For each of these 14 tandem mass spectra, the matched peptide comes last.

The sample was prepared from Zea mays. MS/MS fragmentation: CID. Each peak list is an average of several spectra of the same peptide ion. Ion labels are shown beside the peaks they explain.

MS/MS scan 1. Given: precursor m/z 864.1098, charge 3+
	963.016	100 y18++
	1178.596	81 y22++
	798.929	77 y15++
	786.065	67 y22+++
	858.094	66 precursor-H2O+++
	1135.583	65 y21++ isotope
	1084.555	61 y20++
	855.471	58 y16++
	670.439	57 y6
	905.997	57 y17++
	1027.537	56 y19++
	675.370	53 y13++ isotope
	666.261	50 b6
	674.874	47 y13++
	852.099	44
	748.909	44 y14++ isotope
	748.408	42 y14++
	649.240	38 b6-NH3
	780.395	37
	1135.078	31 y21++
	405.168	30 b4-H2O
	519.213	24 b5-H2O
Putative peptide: SFSTNENTLTFGGQHALDPLTVLK 90%
Calculated mass: 2589.3075 Da | Explained intensity: 93%

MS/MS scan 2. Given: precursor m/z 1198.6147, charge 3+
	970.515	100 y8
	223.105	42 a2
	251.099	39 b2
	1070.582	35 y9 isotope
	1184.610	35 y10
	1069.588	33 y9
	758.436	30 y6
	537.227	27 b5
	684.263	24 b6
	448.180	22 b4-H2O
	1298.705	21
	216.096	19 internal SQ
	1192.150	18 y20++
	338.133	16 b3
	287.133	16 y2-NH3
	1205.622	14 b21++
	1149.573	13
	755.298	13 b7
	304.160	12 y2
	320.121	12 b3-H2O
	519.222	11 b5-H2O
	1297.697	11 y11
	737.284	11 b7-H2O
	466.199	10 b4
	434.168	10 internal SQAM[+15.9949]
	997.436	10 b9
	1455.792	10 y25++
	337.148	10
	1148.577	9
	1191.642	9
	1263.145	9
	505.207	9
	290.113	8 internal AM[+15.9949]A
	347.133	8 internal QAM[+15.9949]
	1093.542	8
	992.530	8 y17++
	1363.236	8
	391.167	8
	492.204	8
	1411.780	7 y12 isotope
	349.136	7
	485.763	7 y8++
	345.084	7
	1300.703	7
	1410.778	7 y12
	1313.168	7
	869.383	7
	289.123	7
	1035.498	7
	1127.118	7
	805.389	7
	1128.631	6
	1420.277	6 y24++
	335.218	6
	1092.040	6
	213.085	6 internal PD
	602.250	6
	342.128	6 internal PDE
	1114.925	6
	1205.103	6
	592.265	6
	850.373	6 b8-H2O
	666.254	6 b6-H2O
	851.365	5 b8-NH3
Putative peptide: SYSQAM[+15.9949]ALETLEIR[+0.9840]PDTFILLDVPDELLVER 90%; else SYSQ[+0.9840]AM[+15.9949]ALETLEIRPDTFILLDVPDELLVER 5%
Calculated mass: 3592.8222 Da | Explained intensity: 75%

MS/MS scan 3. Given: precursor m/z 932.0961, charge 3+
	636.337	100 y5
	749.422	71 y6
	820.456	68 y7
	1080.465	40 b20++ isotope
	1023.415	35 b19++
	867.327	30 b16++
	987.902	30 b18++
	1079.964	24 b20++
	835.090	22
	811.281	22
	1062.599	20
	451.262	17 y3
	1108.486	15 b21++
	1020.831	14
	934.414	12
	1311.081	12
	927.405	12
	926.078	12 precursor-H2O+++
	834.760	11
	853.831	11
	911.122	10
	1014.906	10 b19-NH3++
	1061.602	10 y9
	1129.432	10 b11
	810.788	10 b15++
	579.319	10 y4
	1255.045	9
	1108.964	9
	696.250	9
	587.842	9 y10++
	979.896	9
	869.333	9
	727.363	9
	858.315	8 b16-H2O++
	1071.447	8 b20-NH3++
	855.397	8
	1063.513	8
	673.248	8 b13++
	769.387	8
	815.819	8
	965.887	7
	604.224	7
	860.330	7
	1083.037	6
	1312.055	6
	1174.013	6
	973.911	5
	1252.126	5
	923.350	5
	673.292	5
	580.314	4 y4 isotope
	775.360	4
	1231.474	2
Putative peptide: SGSPNFESHDAESC[+57.0215]DLQLAIGQYIR 90%
Calculated mass: 2793.2664 Da | Explained intensity: 64%

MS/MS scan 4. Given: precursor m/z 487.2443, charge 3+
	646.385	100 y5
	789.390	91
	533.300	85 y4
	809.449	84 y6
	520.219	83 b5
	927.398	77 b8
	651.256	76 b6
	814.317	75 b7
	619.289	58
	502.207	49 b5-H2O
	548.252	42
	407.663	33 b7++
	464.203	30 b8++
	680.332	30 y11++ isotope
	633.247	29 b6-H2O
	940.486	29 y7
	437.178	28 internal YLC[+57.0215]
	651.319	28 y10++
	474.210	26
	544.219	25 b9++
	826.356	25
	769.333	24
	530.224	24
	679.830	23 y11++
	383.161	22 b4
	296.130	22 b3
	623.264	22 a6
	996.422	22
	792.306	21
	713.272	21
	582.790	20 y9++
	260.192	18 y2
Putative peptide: TGHSHMYLC[+57.0215]ILK 99%
Calculated mass: 1458.7112 Da | Explained intensity: 74%

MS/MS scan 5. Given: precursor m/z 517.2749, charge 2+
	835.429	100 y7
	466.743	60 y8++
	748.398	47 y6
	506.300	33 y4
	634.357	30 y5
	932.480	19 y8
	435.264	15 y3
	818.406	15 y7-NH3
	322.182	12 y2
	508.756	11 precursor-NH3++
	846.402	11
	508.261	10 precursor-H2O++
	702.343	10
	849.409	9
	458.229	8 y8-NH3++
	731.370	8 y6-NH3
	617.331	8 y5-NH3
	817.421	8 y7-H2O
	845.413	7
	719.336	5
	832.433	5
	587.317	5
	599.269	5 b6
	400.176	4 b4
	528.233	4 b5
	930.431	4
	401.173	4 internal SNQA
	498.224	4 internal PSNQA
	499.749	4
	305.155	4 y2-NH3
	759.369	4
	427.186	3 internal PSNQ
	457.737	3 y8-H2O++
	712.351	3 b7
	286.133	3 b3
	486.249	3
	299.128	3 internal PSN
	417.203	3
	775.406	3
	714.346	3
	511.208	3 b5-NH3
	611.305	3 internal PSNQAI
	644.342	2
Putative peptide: TPSNQAIFR 99%
Calculated mass: 1032.5352 Da | Explained intensity: 85%

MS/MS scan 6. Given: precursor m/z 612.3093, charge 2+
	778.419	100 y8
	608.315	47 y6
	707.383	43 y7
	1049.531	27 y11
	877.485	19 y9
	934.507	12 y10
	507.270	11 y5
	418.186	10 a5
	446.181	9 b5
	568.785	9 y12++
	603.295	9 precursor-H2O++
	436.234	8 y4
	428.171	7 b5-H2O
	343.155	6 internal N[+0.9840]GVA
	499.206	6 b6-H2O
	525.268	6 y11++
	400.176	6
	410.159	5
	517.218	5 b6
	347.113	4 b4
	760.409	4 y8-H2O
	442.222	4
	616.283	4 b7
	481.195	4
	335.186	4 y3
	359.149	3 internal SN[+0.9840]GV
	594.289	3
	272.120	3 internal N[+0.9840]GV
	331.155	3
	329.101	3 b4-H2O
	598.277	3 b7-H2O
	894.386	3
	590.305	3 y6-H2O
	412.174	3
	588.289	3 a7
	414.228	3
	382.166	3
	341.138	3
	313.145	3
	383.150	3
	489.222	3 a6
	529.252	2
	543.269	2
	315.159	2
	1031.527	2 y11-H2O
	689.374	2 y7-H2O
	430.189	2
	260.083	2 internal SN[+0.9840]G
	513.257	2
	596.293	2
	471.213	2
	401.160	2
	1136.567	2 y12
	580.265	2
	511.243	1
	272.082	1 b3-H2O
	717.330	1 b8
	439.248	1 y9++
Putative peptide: SSN[+0.9840]GVAVTATSTK 99%
Calculated mass: 1222.6041 Da | Explained intensity: 86%

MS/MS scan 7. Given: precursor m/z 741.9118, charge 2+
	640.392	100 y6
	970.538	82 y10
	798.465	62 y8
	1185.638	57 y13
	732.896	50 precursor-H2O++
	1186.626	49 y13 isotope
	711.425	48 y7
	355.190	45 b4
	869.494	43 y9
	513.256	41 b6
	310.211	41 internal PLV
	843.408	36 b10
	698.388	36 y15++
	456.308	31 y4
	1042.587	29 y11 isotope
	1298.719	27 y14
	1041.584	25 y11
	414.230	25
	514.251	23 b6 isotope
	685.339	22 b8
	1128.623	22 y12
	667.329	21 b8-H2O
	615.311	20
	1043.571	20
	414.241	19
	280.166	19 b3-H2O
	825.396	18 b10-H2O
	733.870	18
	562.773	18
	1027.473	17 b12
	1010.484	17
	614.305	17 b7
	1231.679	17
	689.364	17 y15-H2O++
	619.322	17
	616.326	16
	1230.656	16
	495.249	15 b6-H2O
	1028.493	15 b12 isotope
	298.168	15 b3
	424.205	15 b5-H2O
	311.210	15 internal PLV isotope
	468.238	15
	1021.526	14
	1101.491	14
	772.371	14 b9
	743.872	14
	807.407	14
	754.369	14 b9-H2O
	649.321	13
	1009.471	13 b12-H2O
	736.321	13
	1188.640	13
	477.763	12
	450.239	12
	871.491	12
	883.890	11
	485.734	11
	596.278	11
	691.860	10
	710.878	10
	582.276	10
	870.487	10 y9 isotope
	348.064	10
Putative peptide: SPIGSATASAPSPLVK 99%
Calculated mass: 1481.8090 Da | Explained intensity: 72%

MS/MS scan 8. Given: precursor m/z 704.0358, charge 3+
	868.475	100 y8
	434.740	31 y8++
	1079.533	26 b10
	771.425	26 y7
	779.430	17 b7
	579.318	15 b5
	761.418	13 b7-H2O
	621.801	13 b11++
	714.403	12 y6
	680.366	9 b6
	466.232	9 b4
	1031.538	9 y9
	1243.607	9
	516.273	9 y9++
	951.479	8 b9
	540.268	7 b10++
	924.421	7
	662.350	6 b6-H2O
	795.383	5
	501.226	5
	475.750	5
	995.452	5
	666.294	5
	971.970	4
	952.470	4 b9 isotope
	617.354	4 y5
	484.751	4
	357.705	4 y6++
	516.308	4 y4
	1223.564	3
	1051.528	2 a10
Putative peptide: THNIITVN[+0.9840]GQYPGPTLEVR 90%; else THNIITVNGQ[+0.9840]YPGPTLEVR 5%
Calculated mass: 2109.0855 Da | Explained intensity: 87%

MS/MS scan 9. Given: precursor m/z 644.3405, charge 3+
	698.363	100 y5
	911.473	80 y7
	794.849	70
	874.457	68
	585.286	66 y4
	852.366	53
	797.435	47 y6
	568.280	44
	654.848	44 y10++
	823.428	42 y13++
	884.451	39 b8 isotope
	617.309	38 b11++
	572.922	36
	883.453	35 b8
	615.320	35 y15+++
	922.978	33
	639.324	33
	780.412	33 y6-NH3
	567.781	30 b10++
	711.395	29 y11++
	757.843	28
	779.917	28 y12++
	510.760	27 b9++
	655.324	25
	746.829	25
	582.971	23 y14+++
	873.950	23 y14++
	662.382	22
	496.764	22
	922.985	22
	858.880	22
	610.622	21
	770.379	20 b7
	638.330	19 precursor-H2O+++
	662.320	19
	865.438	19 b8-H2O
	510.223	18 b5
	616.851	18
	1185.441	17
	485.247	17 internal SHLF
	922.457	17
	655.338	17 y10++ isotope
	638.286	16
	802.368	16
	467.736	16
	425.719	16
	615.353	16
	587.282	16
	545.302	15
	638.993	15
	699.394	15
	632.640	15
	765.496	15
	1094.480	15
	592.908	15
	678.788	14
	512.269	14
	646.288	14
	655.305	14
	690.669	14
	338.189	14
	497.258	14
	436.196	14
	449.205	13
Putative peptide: SPTSHLFLHNVLC[+57.0215]IHR 99%
Calculated mass: 1929.9996 Da | Explained intensity: 47%

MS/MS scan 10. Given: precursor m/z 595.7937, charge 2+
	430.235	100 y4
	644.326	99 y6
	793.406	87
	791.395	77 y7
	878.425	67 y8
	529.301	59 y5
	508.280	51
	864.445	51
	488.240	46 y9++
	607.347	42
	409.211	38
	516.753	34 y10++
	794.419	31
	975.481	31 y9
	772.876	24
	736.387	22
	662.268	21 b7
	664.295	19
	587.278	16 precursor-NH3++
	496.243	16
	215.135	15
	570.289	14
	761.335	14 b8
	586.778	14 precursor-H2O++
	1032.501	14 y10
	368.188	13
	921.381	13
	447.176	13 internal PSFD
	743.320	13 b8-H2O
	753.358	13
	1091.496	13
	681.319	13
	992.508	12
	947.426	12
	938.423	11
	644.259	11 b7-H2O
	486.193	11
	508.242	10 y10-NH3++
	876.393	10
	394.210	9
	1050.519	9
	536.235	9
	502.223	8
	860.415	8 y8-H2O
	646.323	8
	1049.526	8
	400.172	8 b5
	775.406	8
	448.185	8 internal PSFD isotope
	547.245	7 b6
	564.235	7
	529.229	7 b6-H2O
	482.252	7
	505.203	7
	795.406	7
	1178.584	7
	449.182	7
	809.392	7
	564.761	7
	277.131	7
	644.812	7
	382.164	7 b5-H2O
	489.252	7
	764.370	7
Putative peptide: TGGPSFDVPTGR 99%
Calculated mass: 1189.5728 Da | Explained intensity: 50%

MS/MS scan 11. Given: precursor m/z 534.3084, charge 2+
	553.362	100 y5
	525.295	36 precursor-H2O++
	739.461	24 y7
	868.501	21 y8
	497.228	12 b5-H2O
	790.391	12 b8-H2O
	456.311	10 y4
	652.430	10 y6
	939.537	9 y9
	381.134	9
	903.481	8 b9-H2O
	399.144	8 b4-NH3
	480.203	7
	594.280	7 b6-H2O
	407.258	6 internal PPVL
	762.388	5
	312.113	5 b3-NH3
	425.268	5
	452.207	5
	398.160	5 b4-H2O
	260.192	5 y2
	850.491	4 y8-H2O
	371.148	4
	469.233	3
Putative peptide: QAESVPPVLK 99%
Calculated mass: 1066.6023 Da | Explained intensity: 88%

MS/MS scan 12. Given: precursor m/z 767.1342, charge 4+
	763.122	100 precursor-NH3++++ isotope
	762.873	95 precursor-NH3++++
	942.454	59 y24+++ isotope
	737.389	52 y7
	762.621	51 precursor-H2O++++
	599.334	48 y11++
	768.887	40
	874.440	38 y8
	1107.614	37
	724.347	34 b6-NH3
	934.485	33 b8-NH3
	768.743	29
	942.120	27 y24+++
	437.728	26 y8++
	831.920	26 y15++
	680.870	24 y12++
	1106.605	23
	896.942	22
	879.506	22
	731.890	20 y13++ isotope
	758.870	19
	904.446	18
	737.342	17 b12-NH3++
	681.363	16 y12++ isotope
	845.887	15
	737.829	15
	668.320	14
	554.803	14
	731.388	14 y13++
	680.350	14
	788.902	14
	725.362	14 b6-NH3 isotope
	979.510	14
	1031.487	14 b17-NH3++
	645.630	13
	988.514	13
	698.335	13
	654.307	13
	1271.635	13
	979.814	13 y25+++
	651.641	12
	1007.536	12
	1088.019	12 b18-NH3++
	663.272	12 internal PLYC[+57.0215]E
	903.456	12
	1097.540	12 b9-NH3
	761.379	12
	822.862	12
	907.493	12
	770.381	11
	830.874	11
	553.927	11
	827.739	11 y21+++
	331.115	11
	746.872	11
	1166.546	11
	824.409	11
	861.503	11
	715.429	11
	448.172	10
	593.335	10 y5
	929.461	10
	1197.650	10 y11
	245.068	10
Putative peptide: QLDEVRPLYC[+57.0215]ESNTYPLLHGSALFSR 90%
Calculated mass: 3064.5077 Da | Explained intensity: 58%

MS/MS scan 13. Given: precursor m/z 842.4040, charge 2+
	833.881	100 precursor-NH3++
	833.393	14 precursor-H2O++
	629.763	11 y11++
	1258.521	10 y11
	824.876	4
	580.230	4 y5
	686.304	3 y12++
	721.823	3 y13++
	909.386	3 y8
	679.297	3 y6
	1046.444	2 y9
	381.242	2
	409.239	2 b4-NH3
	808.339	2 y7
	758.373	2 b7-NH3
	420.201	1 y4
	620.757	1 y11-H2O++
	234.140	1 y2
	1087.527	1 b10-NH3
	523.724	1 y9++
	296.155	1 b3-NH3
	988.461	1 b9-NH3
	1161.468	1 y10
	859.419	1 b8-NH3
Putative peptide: QLALPDHTEVC[+57.0215]GESK 99%
Calculated mass: 1682.7934 Da | Explained intensity: 97%

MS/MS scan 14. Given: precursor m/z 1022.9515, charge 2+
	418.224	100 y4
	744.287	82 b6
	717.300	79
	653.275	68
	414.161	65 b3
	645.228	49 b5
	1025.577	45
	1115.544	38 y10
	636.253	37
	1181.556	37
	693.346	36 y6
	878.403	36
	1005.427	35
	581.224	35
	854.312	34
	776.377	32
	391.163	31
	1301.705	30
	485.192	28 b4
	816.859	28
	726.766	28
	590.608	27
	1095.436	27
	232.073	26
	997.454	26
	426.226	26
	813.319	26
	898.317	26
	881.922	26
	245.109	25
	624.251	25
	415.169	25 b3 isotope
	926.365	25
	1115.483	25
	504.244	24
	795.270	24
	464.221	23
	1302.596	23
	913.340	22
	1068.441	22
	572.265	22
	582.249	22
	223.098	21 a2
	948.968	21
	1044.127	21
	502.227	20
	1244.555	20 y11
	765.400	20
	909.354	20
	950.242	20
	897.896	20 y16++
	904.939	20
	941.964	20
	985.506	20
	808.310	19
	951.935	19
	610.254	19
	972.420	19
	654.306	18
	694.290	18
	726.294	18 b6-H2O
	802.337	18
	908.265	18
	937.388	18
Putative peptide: SYYAC[+57.0215]VGESTYAFQSPSK 99%
Calculated mass: 2043.8884 Da | Explained intensity: 26%